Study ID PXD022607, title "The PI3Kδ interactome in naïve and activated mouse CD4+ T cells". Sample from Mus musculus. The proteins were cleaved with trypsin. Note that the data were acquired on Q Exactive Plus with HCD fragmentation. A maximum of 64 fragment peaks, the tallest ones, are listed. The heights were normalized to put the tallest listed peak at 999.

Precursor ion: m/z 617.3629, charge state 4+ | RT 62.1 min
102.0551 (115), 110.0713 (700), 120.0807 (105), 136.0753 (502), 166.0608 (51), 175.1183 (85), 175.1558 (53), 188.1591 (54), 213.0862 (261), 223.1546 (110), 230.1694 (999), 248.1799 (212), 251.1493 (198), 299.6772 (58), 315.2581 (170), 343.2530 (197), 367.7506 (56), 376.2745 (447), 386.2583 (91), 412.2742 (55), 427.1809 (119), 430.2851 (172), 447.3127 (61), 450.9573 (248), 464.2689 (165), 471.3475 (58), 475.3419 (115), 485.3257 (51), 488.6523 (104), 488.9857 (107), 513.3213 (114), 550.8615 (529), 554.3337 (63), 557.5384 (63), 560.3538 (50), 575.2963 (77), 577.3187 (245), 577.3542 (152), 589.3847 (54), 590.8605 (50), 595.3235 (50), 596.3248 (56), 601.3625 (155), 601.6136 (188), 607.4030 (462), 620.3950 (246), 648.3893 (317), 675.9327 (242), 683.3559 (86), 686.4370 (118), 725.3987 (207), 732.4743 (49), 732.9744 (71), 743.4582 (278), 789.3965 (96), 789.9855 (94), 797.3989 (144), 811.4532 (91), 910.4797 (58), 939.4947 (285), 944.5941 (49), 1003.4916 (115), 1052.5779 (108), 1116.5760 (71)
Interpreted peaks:
* 376.2745 = y1 +K[TMT6plex]
* 475.3419 = y2 +V
* 589.3847 = y3 +N
* 686.4370 = y4 +P
* 743.4582 = y5 +G
* 550.8615 = y6(2+) +K[TMT6plex]
* 607.4030 = y7(2+) +L
* 675.9327 = y8(2+) +H
* 450.9573 = y8(3+)
* 732.4743 = y9(2+) +L
* 488.6523 = y9(3+)
* 789.9855 = y10(2+) +D
* 343.2530 = b1 +[TMT6plex]-I
* 430.2851 = b2 +S
* 577.3187 = b3 +M[Oxidation]
* 789.3965 = b5 +PD
* 1003.4916 = b7 +VD
* 1116.5760 = b8 +L
* 412.2742 = b2-H2O
* 513.3213 = b3-CH4SO
* 725.3987 = b5-CH4SO
* 939.4947 = b7-CH4SO
* 1052.5779 = b8-CH4SO
* 315.2581 = a1
* 601.3625 = parent-CH4SO(4+)
* 213.0862 = internal PD
* 223.1546 = internal LH-CO
* 251.1493 = internal LH
* 427.1809 = internal PDVD
* 471.3475 = internal LK[TMT6plex]
* 110.0713 = H immonium
* 230.1694 = tag ion
* 488.9857 = y9(3+) iso1
* 601.6136 = parent-CH4SO(4+) iso1
* 732.9744 = y9(2+) iso1
First choice: [TMT6plex]-ISM[Oxidation]PDVDLHLK[TMT6plex]GPNVK[TMT6plex] (99%)
PTMs: a TMT 6/10/11-plex tag on the N-terminus, oxidation on M3, a TMT 6/10/11-plex tag on K11 and a TMT 6/10/11-plex tag on K16 | Calculated mass: 2465.4285 Da | Mass error: -2.4 ppm | Share of listed intensity explained: 70% | Protein: AHNAK nucleoprotein (Ahnak, E9Q616) | Residues: 817-832 | Organism: Mus musculus | Neutral mass: 2465.422 Da